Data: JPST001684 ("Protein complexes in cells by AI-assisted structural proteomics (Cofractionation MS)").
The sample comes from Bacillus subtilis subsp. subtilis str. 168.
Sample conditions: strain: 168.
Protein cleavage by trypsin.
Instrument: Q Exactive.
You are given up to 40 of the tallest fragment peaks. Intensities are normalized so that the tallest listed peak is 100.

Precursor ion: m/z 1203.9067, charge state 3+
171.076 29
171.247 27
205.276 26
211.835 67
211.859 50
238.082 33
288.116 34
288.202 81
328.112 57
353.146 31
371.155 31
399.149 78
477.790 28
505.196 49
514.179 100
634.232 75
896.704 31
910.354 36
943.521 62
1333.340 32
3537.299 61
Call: [Gln->pyro-Glu]-QDTADSTPYDEEFEIPYRPNLNVISALMEIR
Match probability: 60%
Alternatives: none
Measured neutral mass: 3608.698 Da
Assignments:
| m/z | ion |
|---|---|
| 514.179 | b5 |
| 288.202 | y2 |
| 399.149 | b4 |
| 634.232 | int. PYDEE |
| 943.521 | y16^2+ |
| 328.112 | b3 |
| 288.116 | int. DTA |
| 371.155 | a4 |